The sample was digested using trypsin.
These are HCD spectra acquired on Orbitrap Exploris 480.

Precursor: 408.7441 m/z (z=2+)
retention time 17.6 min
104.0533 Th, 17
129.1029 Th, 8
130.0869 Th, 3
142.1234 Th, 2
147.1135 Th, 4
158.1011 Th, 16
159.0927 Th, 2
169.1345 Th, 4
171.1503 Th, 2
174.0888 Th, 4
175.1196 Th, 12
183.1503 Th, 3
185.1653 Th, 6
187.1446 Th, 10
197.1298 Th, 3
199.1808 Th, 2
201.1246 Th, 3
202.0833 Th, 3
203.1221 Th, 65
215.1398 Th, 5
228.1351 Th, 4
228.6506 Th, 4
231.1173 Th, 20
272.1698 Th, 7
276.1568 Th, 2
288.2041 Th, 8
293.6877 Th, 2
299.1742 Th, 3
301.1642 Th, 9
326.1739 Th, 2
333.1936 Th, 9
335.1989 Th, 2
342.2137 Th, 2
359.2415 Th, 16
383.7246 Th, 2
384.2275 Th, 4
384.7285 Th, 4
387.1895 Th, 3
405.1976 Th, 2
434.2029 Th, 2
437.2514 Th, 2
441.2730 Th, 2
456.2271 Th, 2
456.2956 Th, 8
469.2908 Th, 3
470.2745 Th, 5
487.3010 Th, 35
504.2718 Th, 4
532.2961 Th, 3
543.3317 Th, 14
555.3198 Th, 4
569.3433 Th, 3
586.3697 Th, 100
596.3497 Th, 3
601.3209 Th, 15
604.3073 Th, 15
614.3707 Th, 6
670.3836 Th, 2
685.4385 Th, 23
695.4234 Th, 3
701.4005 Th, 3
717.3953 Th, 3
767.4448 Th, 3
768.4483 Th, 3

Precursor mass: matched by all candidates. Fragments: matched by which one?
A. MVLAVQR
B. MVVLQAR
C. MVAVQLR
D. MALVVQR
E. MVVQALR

E

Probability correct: 99%
Interpreted peaks: immonium M 104.0533 | y1 175.1196 | a2 203.1221 | internal VQ 228.1351 | b2 231.1173 | y2 288.2041 | y5(2+) 293.6877 | internal VQA 299.1742 | y3-NH3 342.2137 | y3 359.2415 | y4-H2O 469.2908 | y4-NH3 470.2745 | y4 487.3010 | y5-NH3 569.3433 | y5 586.3697 | y6 685.4385